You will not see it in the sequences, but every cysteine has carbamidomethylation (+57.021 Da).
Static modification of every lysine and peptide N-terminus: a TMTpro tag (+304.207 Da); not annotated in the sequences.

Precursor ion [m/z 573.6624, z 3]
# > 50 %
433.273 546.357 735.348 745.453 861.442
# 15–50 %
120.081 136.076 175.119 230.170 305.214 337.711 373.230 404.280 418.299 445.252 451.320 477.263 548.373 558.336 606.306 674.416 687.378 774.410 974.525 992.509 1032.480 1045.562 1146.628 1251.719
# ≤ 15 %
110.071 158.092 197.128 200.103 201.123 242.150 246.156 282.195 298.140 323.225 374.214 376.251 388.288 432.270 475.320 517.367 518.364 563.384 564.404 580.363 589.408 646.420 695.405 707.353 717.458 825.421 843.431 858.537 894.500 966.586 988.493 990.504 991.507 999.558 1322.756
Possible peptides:
  QLQALSSELAQAR: 99%
PTMs: only the fixed ones; Calculated monoisotopic mass: 1717.9647 Da; Precursor error: +0.4 ppm; Matched intensity: 52%; Bonds covered: 12 of 12; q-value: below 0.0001; Species: Mus musculus
Fragment matches: 175.119 y1 +R | 246.156 y2 +A | 374.214 y3 +Q | 445.252 y4 +A | 558.336 y5 +L | 687.378 y6 +E | 774.410 y7 +S | 861.442 y8 +S | 974.525 y9 +L | 1045.562 y10 +A | 433.273 b1 +Q | 546.357 b2 +L | 674.416 b3 +Q | 745.453 b4 +A | 858.537 b5 +L | 158.092 y1-NH3 | 843.431 y8-H2O | 518.364 a2 | 646.420 a3 | 717.458 a4 | 200.103 int(QA) | 201.123 int(LS) | 242.150 int(LQ) | 305.214 intact tag

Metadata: Sample species: Mus musculus. Sample details: material: chondrocytes; extract: total protein (unenriched); fraction: 05. Proteolysis: trypsin. Instrument | Orbitrap Fusion Lumos.